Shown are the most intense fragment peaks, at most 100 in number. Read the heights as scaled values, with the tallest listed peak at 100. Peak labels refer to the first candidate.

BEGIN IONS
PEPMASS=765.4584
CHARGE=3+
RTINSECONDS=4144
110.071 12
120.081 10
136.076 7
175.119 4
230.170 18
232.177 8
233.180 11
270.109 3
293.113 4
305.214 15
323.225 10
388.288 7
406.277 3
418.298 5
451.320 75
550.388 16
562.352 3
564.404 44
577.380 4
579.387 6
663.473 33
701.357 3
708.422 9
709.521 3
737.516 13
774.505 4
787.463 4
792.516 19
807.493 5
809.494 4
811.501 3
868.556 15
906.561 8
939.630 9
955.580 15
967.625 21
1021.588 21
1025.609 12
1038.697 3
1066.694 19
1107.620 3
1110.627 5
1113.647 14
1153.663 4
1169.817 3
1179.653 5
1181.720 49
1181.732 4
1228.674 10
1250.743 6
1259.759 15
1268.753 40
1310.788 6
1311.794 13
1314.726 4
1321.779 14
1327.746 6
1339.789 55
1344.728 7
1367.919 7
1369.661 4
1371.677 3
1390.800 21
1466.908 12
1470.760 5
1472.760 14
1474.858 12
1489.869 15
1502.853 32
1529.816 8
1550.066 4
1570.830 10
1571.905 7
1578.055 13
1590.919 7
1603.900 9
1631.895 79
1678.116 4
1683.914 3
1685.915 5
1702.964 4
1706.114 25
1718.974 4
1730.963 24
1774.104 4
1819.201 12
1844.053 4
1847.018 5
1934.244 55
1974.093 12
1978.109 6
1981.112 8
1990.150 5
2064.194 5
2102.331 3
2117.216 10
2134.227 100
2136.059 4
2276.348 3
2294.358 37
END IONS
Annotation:
ion	m/z
y1	451.32
y2	564.40
y3	663.47
y4	792.52
y5	955.58
y7	1113.65
y8	1228.67
y9	1327.75
b1	737.52
b2	868.56
b3	967.63
b4	1066.69
b5	1181.72
b6	1268.75
b7	1339.79
b8	1502.85
b9	1631.90
b10	1730.96
b11	1844.05
y4-H2O	774.51
b6-H2O	1250.74
b7-H2O	1321.78
a1	709.52
a3	939.63
a4	1038.70
a7	1311.79
a8	1474.86
a9	1603.90
a10	1702.96
parent	2294.36
int YE	293.11
Imm-Y	136.08
whole tag	305.21
Best hit: (+304.21)-K(+304.21)MVVDSAYEVIK(+304.21)
ID confidence: 99%
Modifications: a TMTpro tag on the N-terminus, a TMTpro tag on K1 and a TMTpro tag on K12; Calculated monoisotopic mass: 2293.3537 Da; Error: -0.2 ppm; Backbone bonds with an ion: 11 of 11; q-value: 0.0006; Species: Rattus norvegicus; Stretches of unproven order: none

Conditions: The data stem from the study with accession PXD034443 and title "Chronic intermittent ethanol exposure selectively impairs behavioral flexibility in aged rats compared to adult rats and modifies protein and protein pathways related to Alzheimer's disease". Sample source (organism): Rattus norvegicus. Sample details: material: hippocampus; time: aged (70 weeks old at start); tmt mix: ethanol gavage and water gavage rats; fraction: 11. Enzyme used for proteolysis: trypsin. Spectrometer: Q Exactive HF.